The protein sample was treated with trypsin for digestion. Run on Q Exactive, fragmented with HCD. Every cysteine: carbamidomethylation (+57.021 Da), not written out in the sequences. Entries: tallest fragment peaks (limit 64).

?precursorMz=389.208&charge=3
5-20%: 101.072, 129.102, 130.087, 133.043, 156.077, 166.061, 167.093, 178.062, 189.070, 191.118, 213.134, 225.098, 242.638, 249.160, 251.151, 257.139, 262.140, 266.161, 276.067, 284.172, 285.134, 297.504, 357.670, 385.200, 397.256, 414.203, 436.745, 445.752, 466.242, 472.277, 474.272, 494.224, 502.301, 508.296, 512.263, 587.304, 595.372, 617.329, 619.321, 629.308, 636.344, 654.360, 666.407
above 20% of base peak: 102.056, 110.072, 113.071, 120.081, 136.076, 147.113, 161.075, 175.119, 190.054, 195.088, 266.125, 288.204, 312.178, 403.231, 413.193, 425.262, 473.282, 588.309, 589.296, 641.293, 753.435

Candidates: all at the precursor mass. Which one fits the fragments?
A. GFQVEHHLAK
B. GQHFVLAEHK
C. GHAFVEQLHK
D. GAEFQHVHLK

C, which is GHAFVEQLHK. Counting the matched b and y ions gives 1 for A, 2 for B, 8 for C and 2 for D.

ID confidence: high
Identified fragments: imm Q 101.072, imm E 102.056, imm H 110.072, imm F 120.081, y1-H2O 129.102, y1-NH3 130.087, y1 147.113, a2 167.093, b2 195.088, b3 266.125, y2-H2O 266.161, y2 284.172, a4 385.200, y3 397.256, b4 413.193, b5 512.263, y5-H2O 636.344, y5 654.360
Likely interfering peptide: YIHSAGIIHR (3+, m/z 389.55): y1 175.119, y2 312.178, y3 425.262, y5 595.372, b6 629.308, y6 666.407, y7 753.435